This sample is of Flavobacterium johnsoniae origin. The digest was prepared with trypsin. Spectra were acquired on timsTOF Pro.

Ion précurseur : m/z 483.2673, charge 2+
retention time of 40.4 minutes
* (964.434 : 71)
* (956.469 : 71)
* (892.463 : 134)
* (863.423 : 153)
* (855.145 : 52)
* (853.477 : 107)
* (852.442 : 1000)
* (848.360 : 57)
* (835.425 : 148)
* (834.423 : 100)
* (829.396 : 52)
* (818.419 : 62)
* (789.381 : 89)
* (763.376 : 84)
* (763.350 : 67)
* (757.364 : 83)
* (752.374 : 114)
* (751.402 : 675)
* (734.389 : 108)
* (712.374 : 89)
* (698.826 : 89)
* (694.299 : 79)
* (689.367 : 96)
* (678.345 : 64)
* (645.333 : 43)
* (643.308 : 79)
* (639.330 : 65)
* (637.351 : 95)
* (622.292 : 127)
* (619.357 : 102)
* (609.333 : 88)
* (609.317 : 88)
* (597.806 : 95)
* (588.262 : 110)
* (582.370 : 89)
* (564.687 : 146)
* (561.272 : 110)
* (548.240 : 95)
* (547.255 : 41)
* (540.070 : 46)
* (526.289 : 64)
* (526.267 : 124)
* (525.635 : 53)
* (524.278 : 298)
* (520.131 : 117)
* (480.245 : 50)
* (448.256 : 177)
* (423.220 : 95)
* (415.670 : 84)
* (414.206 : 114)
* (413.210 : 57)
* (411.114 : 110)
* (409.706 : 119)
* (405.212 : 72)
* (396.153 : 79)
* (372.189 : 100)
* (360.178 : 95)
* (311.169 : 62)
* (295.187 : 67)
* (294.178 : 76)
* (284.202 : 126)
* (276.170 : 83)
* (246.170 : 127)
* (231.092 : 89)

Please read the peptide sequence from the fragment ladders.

The precursor appears at m/z 483.2673 with charge 2+; its neutral mass is 964.520 Da.

The y-ion series, read from the C-terminus, with a start of 19.018 (water plus a proton):
y2 294.178: +275.160 = a gap that could be F + K
y3 423.220: +129.042 = E
y4 524.278: +101.058 = T
y5 637.351: +113.073 = L/I
y6 751.402: +114.051 = N
y7 852.442: +101.040 = T
Final y -> MH+: 113.09 = L/I

Result: LTNLTE<275.160>, incomplete where a mass is shown. Leu and Ile weigh the same, so both are written L.

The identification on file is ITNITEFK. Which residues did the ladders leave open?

275.160 Da is FK, whose residues add up to 275.163.
Calculated mass 964.523 Da; observed 964.520 Da.

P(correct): 99%
Labelled peaks:
276.170: y2-H2O
294.178: y2
311.169: b3-H2O
405.212: y3-H2O
423.220: y3
524.278: y4
526.289: b5-NH3
637.351: y5
751.402: y6
834.423: y7-H2O
835.425: y7-NH3
852.442: y7